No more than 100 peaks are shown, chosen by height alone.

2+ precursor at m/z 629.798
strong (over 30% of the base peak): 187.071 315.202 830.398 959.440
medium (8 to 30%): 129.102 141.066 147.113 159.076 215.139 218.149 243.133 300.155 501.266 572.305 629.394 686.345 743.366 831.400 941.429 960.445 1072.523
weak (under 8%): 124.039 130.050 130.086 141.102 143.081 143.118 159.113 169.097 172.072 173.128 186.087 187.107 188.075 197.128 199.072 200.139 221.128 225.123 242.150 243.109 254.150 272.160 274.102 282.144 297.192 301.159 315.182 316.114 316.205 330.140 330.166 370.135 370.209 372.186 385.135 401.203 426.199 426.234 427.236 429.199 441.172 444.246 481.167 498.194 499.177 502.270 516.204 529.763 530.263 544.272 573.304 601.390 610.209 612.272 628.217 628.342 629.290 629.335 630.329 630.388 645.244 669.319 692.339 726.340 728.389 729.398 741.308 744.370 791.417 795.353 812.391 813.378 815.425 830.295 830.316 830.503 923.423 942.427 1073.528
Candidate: GELESGNAGEPAK
P(correct): 99%
Other candidates: n/a
Formula: C51H83N15O22
Bond coverage: 11 of 12
Specificity: one end was not made by the enzyme
Residues the ladder does not order: G1-E2
Labelled peaks:
315.20	y(3)
830.40	y(9)
187.07	b(2)
959.44	y(10)
243.13	internal EL
743.37	y(8)
159.08	a(2)
300.16	b(3)
215.14	internal EL-CO
831.40	y(9) 13C
147.11	y(1)
501.27	y(5)
960.45	y(10) 13C
941.43	y(10)-H2O
572.31	y(6)
1072.52	y(11)
218.15	y(2)
129.10	y(1)-H2O
686.35	y(7)
744.37	y(8) 13C
316.21	y(3) 13C
942.43	y(10)-H2O 13C
130.09	y(1)-NH3
426.23	y(4)-H2O
444.25	y(4)
272.16	a(3)
297.19	y(3)-H2O
169.10	internal PA
1073.53	y(11) 13C
812.39	y(9)-H2O
282.14	b(3)-H2O
330.17	internal LES
330.14	internal SGNA
502.27	y(5) 13C
401.20	a(4)
141.10	internal PA-CO
813.38	y(9)-NH3
301.16	b(3) 13C
200.14	y(2)-H2O
573.30	y(6) 13C
274.10	internal ESG
225.12	internal EL-H2O
429.20	b(4)
669.32	y(7)-NH3
243.11	internal GNA
741.31	b(8)-NH3
188.08	b(2) 13C
427.24	y(4)-H2O 13C
186.09	internal NA
372.19	y(8)^2
172.07	internal GN
726.34	y(8)-NH3

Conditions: The sample was taken from Marchantia polymorpha. Digestion: trypsin. The instrument in this experiment was Orbitrap Exploris 480; ions were fragmented by HCD.